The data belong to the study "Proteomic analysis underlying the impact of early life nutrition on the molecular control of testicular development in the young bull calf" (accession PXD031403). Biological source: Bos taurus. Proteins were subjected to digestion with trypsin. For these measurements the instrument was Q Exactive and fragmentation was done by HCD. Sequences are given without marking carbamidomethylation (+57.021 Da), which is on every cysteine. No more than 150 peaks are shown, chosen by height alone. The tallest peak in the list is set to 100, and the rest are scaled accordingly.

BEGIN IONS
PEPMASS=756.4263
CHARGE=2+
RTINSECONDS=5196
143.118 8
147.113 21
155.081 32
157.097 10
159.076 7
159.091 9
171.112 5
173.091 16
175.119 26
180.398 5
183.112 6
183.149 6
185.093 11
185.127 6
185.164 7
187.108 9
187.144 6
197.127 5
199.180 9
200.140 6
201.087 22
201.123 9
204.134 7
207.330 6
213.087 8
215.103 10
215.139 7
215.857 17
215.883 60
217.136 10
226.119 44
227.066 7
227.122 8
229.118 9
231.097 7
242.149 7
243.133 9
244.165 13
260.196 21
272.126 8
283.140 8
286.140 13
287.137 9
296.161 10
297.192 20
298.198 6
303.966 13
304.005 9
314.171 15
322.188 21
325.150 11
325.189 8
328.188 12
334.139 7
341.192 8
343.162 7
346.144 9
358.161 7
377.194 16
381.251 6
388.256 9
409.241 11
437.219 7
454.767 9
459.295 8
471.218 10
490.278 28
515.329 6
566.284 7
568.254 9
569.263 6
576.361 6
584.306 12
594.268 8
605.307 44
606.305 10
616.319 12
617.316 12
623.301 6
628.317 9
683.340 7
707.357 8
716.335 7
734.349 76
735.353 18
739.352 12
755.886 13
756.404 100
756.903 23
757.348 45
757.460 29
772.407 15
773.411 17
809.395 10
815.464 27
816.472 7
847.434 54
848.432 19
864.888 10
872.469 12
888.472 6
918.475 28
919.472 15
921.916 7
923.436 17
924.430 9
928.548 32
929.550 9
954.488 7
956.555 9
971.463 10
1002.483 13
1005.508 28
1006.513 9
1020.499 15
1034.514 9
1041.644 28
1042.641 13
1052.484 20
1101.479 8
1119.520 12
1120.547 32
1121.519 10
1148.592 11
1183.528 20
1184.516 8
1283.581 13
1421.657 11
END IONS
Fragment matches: y_1 (147.113), a_2 (157.097), b_2 (185.093), y_2 (260.196), b_3 (272.126), b_4-H2O (325.150), b_4 (343.162), y_3 (388.256), y_4 (459.295), b_5 (471.218), b_6 (584.306), b_8-NH3 (809.395), y_7 (815.464), y_7 13C (816.472), y_8 (928.548), y_8 13C (929.550), b_9 (954.488), y_9 (1041.644), y_9 13C (1042.641)
Top hit: SPSAQLLEQVAQLK
Confidence in the match: very high, 99%
Mods: none; Mass error: +1.7 ppm; Bond coverage: 11 of 13; Taxon: Bos taurus; Order not shown by the fragments: S1-P2, E8-Q9
Looks chimeric with: EALLLHNNDQDSALEDLMAR [z=3] - y_1 (175.119), b_2 (201.087), b_3 (314.171), y_3 (377.194), y_4 (490.278), y_5 (605.307), y_6 (734.349), y_7 (847.434), y_8 (918.475), y_9 (1005.508)